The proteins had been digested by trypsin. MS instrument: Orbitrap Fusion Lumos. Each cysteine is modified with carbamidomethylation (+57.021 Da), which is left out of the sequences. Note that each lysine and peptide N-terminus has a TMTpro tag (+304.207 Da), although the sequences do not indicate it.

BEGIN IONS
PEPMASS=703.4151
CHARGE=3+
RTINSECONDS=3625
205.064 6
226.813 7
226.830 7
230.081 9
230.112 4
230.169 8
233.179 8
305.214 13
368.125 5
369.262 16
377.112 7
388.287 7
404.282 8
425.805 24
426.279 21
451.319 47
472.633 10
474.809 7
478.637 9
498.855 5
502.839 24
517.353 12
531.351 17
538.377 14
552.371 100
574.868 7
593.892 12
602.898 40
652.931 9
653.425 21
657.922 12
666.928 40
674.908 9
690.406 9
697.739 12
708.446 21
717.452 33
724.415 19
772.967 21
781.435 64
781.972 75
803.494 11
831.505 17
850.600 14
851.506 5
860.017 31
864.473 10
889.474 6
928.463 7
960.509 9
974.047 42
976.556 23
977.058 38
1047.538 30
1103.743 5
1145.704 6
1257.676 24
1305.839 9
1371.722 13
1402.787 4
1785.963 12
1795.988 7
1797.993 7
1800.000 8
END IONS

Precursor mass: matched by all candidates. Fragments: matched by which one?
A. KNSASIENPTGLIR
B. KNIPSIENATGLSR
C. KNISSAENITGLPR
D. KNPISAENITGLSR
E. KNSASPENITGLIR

Chosen: D (KNPISAENITGLSR). Ion types: b and y; matched: 4 for A, 8 for B, 4 for C, 11 for D and 4 for E.

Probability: 0.99
Peak annotations:
889.474  y(8)
960.509  y(9)
1047.538  y(10)
1257.676  y(12)
1371.722  y(13)
369.262  b(1)^2
426.279  b(2)^2
474.809  b(3)^2
531.351  b(4)^2
574.868  b(5)^2
674.908  b(7)^2
697.739  p-NH3^3
305.214  whole tag